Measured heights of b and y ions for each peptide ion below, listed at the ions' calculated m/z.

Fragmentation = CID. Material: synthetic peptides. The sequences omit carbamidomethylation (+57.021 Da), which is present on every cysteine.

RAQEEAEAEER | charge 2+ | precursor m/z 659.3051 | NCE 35
304.162 / 566 = y2
307.648 / 28 = b5 2+
317.146 / 40 = y5 2+
343.167 / 38 = b6 2+
356.204 / 23 = b3
417.185 / 109 = y7 2+
433.204 / 64 = y3
485.247 / 156 = b4
504.241 / 314 = y4
507.728 / 9 = b9 2+
545.736 / 138 = y9 2+
581.255 / 226 = y10 2+
614.289 / 431 = b5
685.326 / 139 = b6
704.321 / 108 = y6
814.369 / 559 = b7
833.364 / 202 = y7
885.406 / 217 = b8
962.406 / 87 = y8
1014.449 / 1000 = b9
1090.465 / 106 = y9
1143.491 / 510 = b10
1161.502 / 82 = y10

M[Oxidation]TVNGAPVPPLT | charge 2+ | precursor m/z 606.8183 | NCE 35
233.150 / 3 = y2
249.090 / 65 = b2
330.202 / 20 = y3
348.159 / 71 = b3
427.255 / 687 = y4
462.202 / 76 = b4
519.223 / 46 = b5
526.324 / 18 = y5
590.260 / 194 = b6
623.376 / 55 = y6
687.313 / 15 = b7
694.413 / 53 = y7
751.435 / 71 = y8
786.381 / 1000 = b8
865.478 / 168 = y9
883.434 / 39 = b9
964.546 / 27 = y10
980.487 / 7 = b10
1065.594 / 5 = y11
1093.571 / 5 = b11

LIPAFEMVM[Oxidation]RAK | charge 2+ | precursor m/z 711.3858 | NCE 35
218.150 / 3 = y2
227.175 / 6 = b2
324.228 / 2 = b3
374.251 / 11 = y3
376.201 / 2 = y6 2+
395.265 / 5 = b4
440.723 / 2 = y7 2+
514.257 / 18 = y8 2+
521.286 / 13 = y4
542.334 / 6 = b5
549.775 / 6 = y9 2+
598.302 / 1000 = y10 2+
602.815 / 10 = b10 2+
620.355 / 15 = y5
638.333 / 66 = b11 2+
654.844 / 15 = y11 2+
671.376 / 19 = b6
751.395 / 23 = y6
802.417 / 5 = b7
880.438 / 27 = y7
901.485 / 4 = b8
1027.506 / 19 = y8
1048.521 / 22 = b9
1098.543 / 6 = y9
1195.596 / 67 = y10
1204.622 / 4 = b10
1275.659 / 16 = b11

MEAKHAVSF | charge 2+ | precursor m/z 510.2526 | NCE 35
166.086 / 281 = y1
253.118 / 649 = y2
261.090 / 224 = b2
299.144 / 17 = b5 2+
332.127 / 85 = b3
334.663 / 37 = b6 2+
352.187 / 39 = y3
380.211 / 225 = y7 2+
384.197 / 211 = b7 2+
423.224 / 29 = y4
427.713 / 1000 = b8 2+
444.732 / 131 = y8 2+
460.222 / 53 = b4
560.283 / 137 = y5
597.281 / 27 = b5
668.318 / 179 = b6
688.378 / 100 = y6
759.415 / 491 = y7
767.387 / 917 = b7
854.419 / 161 = b8
888.457 / 77 = y8

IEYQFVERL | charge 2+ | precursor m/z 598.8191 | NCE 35
243.134 / 405 = b2
288.203 / 107 = y2
332.195 / 5 = y5 2+
396.224 / 20 = y6 2+
406.197 / 124 = b3
417.246 / 224 = y3
477.756 / 378 = y7 2+
516.314 / 365 = y4
533.272 / 1000 = b8 2+
534.256 / 583 = b4
542.277 / 306 = y8 2+
663.382 / 533 = y5
681.324 / 144 = b5
780.393 / 112 = b6
791.441 / 241 = y6
909.435 / 61 = b7
954.504 / 898 = y7
1065.536 / 49 = b8
1083.547 / 61 = y8

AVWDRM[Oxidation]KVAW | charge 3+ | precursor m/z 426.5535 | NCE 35
171.113 / 55 = b2
205.097 / 13 = y1
276.134 / 3 = y2
314.664 / 1 = b5 2+
357.192 / 2 = b3
375.203 / 1 = y3
388.181 / 1 = b6 2+
403.721 / 8 = y6 2+
452.229 / 6 = b7 2+
461.234 / 20 = y7 2+
472.219 / 1 = b4
501.763 / 5 = b8 2+
503.298 / 1 = y4
537.282 / 23 = b9 2+
554.274 / 1000 = y8 2+
603.808 / 18 = y9 2+
628.320 / 1 = b5
650.333 / 1 = y5
775.356 / 1 = b6
903.451 / 1 = b7

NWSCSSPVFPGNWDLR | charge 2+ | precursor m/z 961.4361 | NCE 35
288.203 / 20 = y2
301.130 / 14 = b2
388.162 / 13 = b3
403.230 / 19 = y3
548.192 / 16 = b4
552.285 / 5 = y9 2+
589.309 / 31 = y4
635.224 / 21 = b5
644.328 / 15 = y11 2+
703.352 / 22 = y5
722.256 / 58 = b6
760.374 / 23 = y6
767.859 / 20 = y13 2+
811.375 / 72 = y14 2+
857.426 / 1000 = y7
904.415 / 29 = y15 2+
918.377 / 148 = b8
1004.495 / 412 = y8
1065.446 / 284 = b9
1103.563 / 10 = y9
1162.499 / 14 = b10
1200.616 / 441 = y10
1219.520 / 11 = b11
1287.648 / 88 = y11
1333.563 / 31 = b12
1374.680 / 62 = y12
1519.642 / 38 = b13
1534.711 / 42 = y13
1621.743 / 48 = y14
1634.669 / 35 = b14
1747.753 / 20 = b15

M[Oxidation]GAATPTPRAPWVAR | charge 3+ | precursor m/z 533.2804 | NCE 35
173.116 / 2 = y3 2+
175.119 / 6 = y1
205.064 / 123 = b2
246.156 / 4 = y2
266.156 / 5 = y4 2+
276.101 / 154 = b3
314.682 / 6 = y5 2+
345.224 / 5 = y3
347.138 / 63 = b4
350.200 / 6 = y6 2+
428.251 / 15 = y7 2+
448.186 / 59 = b5
450.224 / 3 = b9 2+
476.777 / 42 = y8 2+
485.742 / 2 = b10 2+
527.301 / 407 = y9 2+
545.239 / 13 = b6
575.828 / 579 = y10 2+
626.352 / 402 = y11 2+
627.308 / 49 = b12 2+
628.357 / 9 = y5
646.286 / 4 = b7
661.870 / 1000 = y12 2+
676.843 / 12 = b13 2+
697.389 / 235 = y13 2+
699.394 / 19 = y6
712.361 / 16 = b14 2+
725.899 / 224 = y14 2+
855.495 / 2 = y7
899.440 / 1 = b9
952.548 / 2 = y8

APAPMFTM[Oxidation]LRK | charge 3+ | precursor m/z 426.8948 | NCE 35
147.113 / 5 = y1
152.111 / 1 = y2 2+
169.097 / 124 = b2
240.134 / 57 = b3
282.170 / 16 = y4 2+
303.214 / 3 = y2
332.694 / 5 = y5 2+
337.187 / 3 = b4
416.298 / 13 = y3
468.228 / 4 = b5
471.749 / 19 = y7 2+
520.275 / 587 = y8 2+
555.794 / 1000 = y9 2+
563.333 / 8 = y4
566.786 / 17 = b10 2+
604.320 / 477 = y10 2+
615.296 / 5 = b6
664.381 / 4 = y5
716.344 / 1 = b7
811.449 / 3 = y6
863.379 / 1 = b8
942.490 / 1 = y7
1039.543 / 1 = y8

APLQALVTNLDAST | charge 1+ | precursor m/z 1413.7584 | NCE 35
410.240 / 62 = b4
481.277 / 50 = b5
506.246 / 35 = y5
594.361 / 226 = b6
620.289 / 30 = y6
693.429 / 619 = b7
721.336 / 34 = y7
794.477 / 129 = b8
820.405 / 108 = y8
908.520 / 196 = b9
933.489 / 151 = y9
1004.526 / 612 = y10
1021.604 / 801 = b10
1132.584 / 78 = y11
1136.631 / 1000 = b11
1207.668 / 911 = b12
1245.668 / 50 = y12
1294.700 / 749 = b13
1342.721 / 51 = y13

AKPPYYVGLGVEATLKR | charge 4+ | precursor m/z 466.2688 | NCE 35
139.438 / 2 = y3 3+
152.111 / 3 = y2 2+
173.120 / 11 = y4 3+
175.119 / 34 = y1
200.139 / 86 = b2
239.813 / 18 = y6 3+
259.176 / 8 = y4 2+
272.836 / 4 = y7 3+
279.158 / 32 = b5 2+
294.695 / 30 = y5 2+
297.192 / 15 = b3
303.214 / 20 = y2
329.538 / 46 = y9 3+
348.545 / 117 = y10 3+
359.216 / 30 = y6 2+
360.689 / 186 = b6 2+
381.568 / 385 = y11 3+
394.245 / 42 = b4
408.751 / 83 = y7 2+
410.224 / 537 = b7 2+
416.298 / 47 = y3
435.922 / 141 = y12 3+
437.261 / 776 = y8 2+
438.734 / 307 = b8 2+
493.803 / 248 = y9 2+
495.276 / 170 = b9 2+
517.346 / 67 = y4
522.314 / 1000 = y10 2+
522.628 / 1000 = y14 3+
523.787 / 113 = b10 2+
554.979 / 875 = y15 3+
557.308 / 166 = b5
563.319 / 31 = b16 3+
571.848 / 617 = y11 2+
573.321 / 88 = b11 2+
588.383 / 59 = y5
637.843 / 14 = b12 2+
653.380 / 142 = y12 2+
673.361 / 39 = b13 2+
717.425 / 11 = y6
720.372 / 206 = b6
783.438 / 6 = y14 2+
816.494 / 4 = y7
819.440 / 52 = b7
844.475 / 2 = b16 2+
873.515 / 2 = y8
876.461 / 16 = b8
896.012 / 1 = y16 2+
1043.621 / 1 = y10